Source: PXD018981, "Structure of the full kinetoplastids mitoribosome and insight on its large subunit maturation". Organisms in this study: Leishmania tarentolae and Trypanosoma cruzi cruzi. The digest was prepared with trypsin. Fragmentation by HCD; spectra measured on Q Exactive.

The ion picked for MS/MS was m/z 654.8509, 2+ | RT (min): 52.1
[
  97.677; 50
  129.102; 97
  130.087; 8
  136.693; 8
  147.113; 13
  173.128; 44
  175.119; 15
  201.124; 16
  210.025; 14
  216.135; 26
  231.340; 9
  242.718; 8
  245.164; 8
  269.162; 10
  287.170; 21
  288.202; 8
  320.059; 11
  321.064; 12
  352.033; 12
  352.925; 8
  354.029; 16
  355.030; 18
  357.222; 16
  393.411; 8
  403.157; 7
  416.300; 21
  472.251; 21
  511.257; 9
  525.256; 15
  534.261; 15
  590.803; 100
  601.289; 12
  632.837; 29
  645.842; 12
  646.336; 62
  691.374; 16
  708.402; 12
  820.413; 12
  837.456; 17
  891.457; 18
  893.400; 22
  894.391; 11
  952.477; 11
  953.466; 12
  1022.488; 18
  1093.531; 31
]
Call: TVRDEYERLK (prob. 50%) or TVRDEYERIK (prob. 50%)
The I/L forms fit the peaks equally well.
Explained peaks (top candidate): 147.11 y(1), 416.30 y(3), 708.40 y(5), 837.46 y(6), 952.48 y(7), 201.12 b(2), 357.22 b(3), 472.25 b(4), 601.29 b(5), 893.40 b(7), 525.26 b(8) 2+, 129.10 y(1)-H2O, 130.09 y(1)-NH3, 691.37 y(5)-NH3, 820.41 y(6)-NH3, 173.13 a(2), 645.84 p-H2O 2+, 646.34 p-NH3 2+